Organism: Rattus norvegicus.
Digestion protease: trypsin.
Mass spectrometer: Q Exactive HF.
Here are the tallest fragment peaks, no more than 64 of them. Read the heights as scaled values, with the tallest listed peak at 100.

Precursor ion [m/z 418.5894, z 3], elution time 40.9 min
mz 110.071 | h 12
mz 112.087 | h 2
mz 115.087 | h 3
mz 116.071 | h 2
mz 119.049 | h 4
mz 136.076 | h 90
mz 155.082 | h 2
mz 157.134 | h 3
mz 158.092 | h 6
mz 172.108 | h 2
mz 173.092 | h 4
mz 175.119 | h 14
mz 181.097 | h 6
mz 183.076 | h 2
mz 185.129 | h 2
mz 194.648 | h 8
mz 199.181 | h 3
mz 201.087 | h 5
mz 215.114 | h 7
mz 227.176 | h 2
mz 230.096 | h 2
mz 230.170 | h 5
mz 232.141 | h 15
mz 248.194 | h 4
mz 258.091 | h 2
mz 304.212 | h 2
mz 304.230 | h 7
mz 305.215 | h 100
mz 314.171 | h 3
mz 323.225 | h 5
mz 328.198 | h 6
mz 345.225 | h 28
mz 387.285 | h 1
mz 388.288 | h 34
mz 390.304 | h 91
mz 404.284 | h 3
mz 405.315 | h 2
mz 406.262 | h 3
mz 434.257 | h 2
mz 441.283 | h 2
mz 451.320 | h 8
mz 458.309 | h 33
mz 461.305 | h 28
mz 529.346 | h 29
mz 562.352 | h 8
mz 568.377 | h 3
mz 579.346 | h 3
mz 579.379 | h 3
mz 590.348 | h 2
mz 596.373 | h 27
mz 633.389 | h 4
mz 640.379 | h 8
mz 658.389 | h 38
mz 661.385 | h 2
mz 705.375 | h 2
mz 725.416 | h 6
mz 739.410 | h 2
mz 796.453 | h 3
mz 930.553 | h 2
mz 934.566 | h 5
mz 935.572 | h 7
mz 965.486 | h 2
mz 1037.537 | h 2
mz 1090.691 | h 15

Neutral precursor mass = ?
1252.746 Da, from (m/z − 1.00728) × 3.

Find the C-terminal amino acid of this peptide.
Arginine, written R.

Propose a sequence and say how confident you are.
YK(tmtpro)EALLGR
ID confidence: almost certain, 99%

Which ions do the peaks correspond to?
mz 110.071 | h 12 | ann ?
mz 112.087 | h 2 | ann Imm-R-NH3
mz 115.087 | h 3 | ann ?
mz 116.071 | h 2 | ann ?
mz 119.049 | h 4 | ann ?
mz 136.076 | h 90 | ann Imm-Y
mz 155.082 | h 2 | ann ?
mz 157.134 | h 3 | ann int AL-CO
mz 158.092 | h 6 | ann y1-NH3
mz 172.108 | h 2 | ann ?
mz 173.092 | h 4 | ann int EA-CO
mz 175.119 | h 14 | ann y1
mz 181.097 | h 6 | ann ?
mz 183.076 | h 2 | ann int EA-H2O
mz 185.129 | h 2 | ann int AL
mz 194.648 | h 8 | ann ?
mz 199.181 | h 3 | ann int LL-CO
mz 201.087 | h 5 | ann int EA
mz 215.114 | h 7 | ann y2-NH3
mz 227.176 | h 2 | ann int LL
mz 230.096 | h 2 | ann ?
mz 230.170 | h 5 | ann ?
mz 232.141 | h 15 | ann y2
mz 248.194 | h 4 | ann ?
mz 258.091 | h 2 | ann ?
mz 304.212 | h 2 | ann ?
mz 304.230 | h 7 | ann ?
mz 305.215 | h 100 | ann intact tag
mz 314.171 | h 3 | ann int EAL
mz 323.225 | h 5 | ann ?
mz 328.198 | h 6 | ann y3-NH3
mz 345.225 | h 28 | ann y3
mz 387.285 | h 1 | ann ?
mz 388.288 | h 34 | ann ?
mz 390.304 | h 91 | ann ?
mz 404.284 | h 3 | ann ?
mz 405.315 | h 2 | ann ?
mz 406.262 | h 3 | ann ?
mz 434.257 | h 2 | ann ?
mz 441.283 | h 2 | ann y4-NH3
mz 451.320 | h 8 | ann ?
mz 458.309 | h 33 | ann y4
mz 461.305 | h 28 | ann ?
mz 529.346 | h 29 | ann y5
mz 562.352 | h 8 | ann int K(tmtpro)E
mz 568.377 | h 3 | ann a2
mz 579.346 | h 3 | ann b2-NH3
mz 579.379 | h 3 | ann ?
mz 590.348 | h 2 | ann ?
mz 596.373 | h 27 | ann b2
mz 633.389 | h 4 | ann int K(tmtpro)EA
mz 640.379 | h 8 | ann y6-H2O
mz 658.389 | h 38 | ann y6
mz 661.385 | h 2 | ann ?
mz 705.375 | h 2 | ann ?
mz 725.416 | h 6 | ann b3
mz 739.410 | h 2 | ann ?
mz 796.453 | h 3 | ann b4
mz 930.553 | h 2 | ann ?
mz 934.566 | h 5 | ann ?
mz 935.572 | h 7 | ann ?
mz 965.486 | h 2 | ann ?
mz 1037.537 | h 2 | ann ?
mz 1090.691 | h 15 | ann y7